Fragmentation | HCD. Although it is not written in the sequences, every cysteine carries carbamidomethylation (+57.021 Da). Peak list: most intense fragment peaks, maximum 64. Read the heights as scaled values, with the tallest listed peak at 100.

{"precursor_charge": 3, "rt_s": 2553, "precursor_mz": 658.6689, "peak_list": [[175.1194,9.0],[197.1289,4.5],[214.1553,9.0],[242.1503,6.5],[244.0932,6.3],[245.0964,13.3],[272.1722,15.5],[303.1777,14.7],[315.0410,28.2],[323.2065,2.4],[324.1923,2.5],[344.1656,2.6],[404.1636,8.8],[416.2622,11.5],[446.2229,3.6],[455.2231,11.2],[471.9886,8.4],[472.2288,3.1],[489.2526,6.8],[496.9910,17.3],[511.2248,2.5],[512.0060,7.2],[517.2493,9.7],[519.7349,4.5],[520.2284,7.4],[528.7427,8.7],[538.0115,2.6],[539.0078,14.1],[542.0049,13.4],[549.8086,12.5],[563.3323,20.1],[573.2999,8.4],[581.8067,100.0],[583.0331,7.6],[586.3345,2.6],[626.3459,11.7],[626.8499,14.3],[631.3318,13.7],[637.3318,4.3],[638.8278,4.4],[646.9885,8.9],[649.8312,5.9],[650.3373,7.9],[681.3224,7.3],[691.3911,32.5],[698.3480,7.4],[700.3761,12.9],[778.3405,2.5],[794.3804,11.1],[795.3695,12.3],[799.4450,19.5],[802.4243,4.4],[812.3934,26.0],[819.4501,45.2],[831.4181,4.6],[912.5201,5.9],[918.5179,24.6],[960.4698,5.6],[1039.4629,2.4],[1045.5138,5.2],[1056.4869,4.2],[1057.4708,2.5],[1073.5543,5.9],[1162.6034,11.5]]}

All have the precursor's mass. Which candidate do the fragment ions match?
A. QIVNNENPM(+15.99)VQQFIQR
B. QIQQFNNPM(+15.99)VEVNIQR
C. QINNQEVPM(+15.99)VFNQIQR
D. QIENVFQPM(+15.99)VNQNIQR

QIVNNENPM(+15.99)VQQFIQR, labeled A. Counting the matched b and y ions gives 14 for A, 4 for B, 4 for C and 4 for D.

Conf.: 99%
Peak annotations: y1 (175.1194), y2 (303.1777), y3 (416.2622), y4 (563.3323), y5 (691.3911), y6 (819.4501), y7 (918.5179), y9 (1162.6034), y9²⁺ (581.8067), y10²⁺ (638.8278), b2 (242.1503), b6 (698.3480), b7 (812.3934), b9 (1056.4869), y6-NH3 (802.4243), y9-CH4SO²⁺ (549.8086), b3-H2O (323.2065), b3-NH3 (324.1923), b6-NH3 (681.3224), b7-H2O (794.3804), b7-NH3 (795.3695), b9-NH3 (1039.4629), a2 (214.1553), precursor-CH4SO³⁺ (637.3318), internal NE (244.0932), internal PM(+15.99) (245.0964), internal PM(+15.99)V (344.1656)